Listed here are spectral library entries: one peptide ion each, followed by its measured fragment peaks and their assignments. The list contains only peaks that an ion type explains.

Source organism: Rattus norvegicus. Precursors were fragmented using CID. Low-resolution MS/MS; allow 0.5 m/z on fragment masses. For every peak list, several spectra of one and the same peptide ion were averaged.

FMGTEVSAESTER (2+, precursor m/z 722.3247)
(779.3,1000) y7
(878.4,529) y8
(1165.5,452) y11
(713.5,381) parent-H2O²⁺
(692.3,325) y6
(647.3,295) b6-H2O
(492.3,277) y4
(780.4,275) y7 M+1
(621.3,262) y5
(1007.4,248) y9
(1166.5,206) y11 M+1
(879.4,183) y8 M+1
(665.2,175) b6
(548.2,126) b5-H2O
(648.4,114) b6-H2O M+1
(1008.4,100) y9 M+1
(693.4,86) y6 M+1
(934.3,82) b9-H2O
(566.2,81) b5
(952.3,80) b9
(805.3,76) b8-H2O
(251.2,74) a2
(405.3,67) y3
(1147.5,65) y11-H2O
(1108.5,61) y10
(622.4,60) y5 M+1
(279.1,54) b2
(666.3,53) b6 M+1
(734.3,51) b7-H2O
(493.3,49) y4 M+1
(823.3,46) b8
(761.4,43) y7-H2O
(935.3,40) b9-H2O M+1
(583.4,38) y11²⁺
(419.2,37) b4-H2O
(953.4,35) b9 M+1
(637.3,34) a6
(437.2,33) b4
Chance of being right: 0.99

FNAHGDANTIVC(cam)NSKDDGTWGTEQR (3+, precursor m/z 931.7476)
(1162.8,1000) y21²⁺
(821.2,974) y22³⁺
(1164.3,438) y10
(845.0,376) y23³⁺
(1076.8,372) y19²⁺
(827.6,320) y14²⁺
(1231.3,300) y22²⁺
(815.5,277) b15²⁺
(876.9,270) y15²⁺
(1041.3,268) y18²⁺ or b10
(1049.5,257) y9
(1140.5,242) b11
(873.1,198) b16²⁺
(776.4,194) y6
(590.4,192) y5
(1134.2,181) y20²⁺
(1165.5,175) y10 M+1
(1141.5,141) b11 M+1
(1050.4,127) y9 M+1
(883.0,126) y24³⁺
(917.5,119) y8-NH3
(1246.3,119) b23²⁺
(1266.8,117) y23²⁺
(642.3,109) b6
(1023.4,104) b10-H2O
(911.4,96) b9-NH3
(303.2,90) y2
(777.4,86) y6 M+1
(910.4,82) b9-H2O
(470.2,80) b4
Chance of being right: 0.99

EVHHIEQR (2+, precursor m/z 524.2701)
(515.5,1000) parent-H2O²⁺
(410.5,100) y6²⁺
(303.3,56) y2
(682.4,55) y5
(460.1,34) y7²⁺
(545.4,31) y4
(432.3,26) y3
(745.4,26) b6
(727.4,21) b6-H2O
(683.5,21) y5 M+1
(348.3,21) b3-H2O
(366.3,16) b3
Chance of being right: 0.99